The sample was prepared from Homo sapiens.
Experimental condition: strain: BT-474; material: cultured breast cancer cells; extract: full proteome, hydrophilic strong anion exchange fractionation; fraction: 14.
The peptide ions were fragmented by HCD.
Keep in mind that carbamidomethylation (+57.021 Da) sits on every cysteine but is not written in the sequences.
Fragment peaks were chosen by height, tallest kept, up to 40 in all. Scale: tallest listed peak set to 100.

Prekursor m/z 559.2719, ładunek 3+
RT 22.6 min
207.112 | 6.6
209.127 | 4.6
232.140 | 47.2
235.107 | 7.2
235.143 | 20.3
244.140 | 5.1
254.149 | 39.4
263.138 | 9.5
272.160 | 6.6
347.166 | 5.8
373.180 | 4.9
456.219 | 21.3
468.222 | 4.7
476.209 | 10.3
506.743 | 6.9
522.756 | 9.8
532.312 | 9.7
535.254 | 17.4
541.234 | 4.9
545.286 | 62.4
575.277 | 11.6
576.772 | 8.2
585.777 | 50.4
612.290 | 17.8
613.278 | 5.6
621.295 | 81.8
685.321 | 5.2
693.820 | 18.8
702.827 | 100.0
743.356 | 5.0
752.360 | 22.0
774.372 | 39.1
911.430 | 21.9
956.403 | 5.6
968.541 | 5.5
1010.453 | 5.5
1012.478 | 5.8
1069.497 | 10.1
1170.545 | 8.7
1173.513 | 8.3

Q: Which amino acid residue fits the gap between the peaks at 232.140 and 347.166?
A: Gap of 115.026 observed, consistent with residue mass 115.027 for aspartate (D).

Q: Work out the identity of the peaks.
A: y2 (232.140), y3 (347.166), y4 (476.209), y5 (575.277), y7 (774.372), y8 (911.430), y8²⁺ (456.219), y9 (1012.478), y9²⁺ (506.743), y10 (1069.497), y10²⁺ (535.254), y11 (1170.545), y11²⁺ (585.777), y12²⁺ (621.295), y13²⁺ (702.827), y14²⁺ (752.360), b3 (272.160), y6-H2O (685.321), y11-H2O²⁺ (576.772), y12-H2O²⁺ (612.290), y13-H2O²⁺ (693.820), y14-H2O²⁺ (743.356), b3-H2O (254.149), internal-YA-CO (207.112), internal-YA (235.107), internal-VY-CO (235.143), internal-VY (263.138)

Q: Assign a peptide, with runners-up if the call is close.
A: ATVYATGTHAQVEDGR
Estimated confidence: 0.99

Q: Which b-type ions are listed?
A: b3.

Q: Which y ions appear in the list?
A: y2, y3, y4, y5, y7, y8, y9, y10, y11, y12, y13 and y14.

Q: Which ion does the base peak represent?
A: m/z 702.827 is due to y13²⁺, that is, the last 13 residues (YATGTHAQVEDGR), charge 2+.